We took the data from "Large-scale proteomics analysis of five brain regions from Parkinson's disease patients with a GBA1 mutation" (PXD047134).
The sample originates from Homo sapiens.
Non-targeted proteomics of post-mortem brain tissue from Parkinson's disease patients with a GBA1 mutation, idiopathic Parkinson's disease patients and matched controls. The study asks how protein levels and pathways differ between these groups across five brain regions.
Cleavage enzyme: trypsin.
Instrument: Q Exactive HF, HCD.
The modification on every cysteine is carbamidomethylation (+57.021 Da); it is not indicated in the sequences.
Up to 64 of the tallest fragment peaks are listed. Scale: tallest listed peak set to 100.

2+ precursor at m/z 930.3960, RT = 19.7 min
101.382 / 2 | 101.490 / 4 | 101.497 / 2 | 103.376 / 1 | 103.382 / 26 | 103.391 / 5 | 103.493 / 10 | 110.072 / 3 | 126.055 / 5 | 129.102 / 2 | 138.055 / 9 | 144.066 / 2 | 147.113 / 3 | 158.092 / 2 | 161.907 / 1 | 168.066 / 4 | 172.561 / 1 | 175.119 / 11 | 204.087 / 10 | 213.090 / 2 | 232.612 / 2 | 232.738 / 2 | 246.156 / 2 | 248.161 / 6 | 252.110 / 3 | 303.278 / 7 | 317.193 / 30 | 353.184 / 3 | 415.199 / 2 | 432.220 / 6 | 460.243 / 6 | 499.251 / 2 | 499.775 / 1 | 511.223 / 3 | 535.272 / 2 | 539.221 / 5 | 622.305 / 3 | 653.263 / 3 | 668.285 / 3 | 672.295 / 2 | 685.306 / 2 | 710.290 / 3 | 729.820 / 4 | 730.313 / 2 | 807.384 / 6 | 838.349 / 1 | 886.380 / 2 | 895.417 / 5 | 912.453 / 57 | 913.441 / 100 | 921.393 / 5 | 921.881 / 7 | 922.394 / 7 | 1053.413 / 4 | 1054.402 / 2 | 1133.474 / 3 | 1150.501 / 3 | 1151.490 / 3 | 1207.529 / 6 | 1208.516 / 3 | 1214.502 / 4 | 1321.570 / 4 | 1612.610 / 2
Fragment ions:
147.113 → y1 +K
248.161 → y2 +T
535.272 → y5 +GTE
622.305 → y6 +S
807.384 → y8 +GQ
1150.501 → y11 +PMD
1207.529 → y12 +G
1321.570 → y13 +N
729.820 → y14^2 +H
539.221 → b5
653.263 → b6 +N
710.290 → b7 +G
1053.413 → b10 +PMD
129.102 → y1-H2O
460.243 → y4-H2O
1133.474 → y11-NH3
158.092 → a2
511.223 → a5
921.393 → p-H2O^2
921.881 → p-NH3^2
110.072 → imm(H)
Call: ANSEHNGPMDGQSGTETK
Probability correct: 99%
Mods: none; Calculated mass: 1858.7752 Da; Precursor mass error: +1.2 ppm; Explained intensity: 19%; Bond coverage: 9 of 17; From protein: Heat shock 70 kDa protein 4L (HSPA4L, O95757); Order not fixed by the main ion series: A1-E4, P8-D10, G11-Q12, G14-E16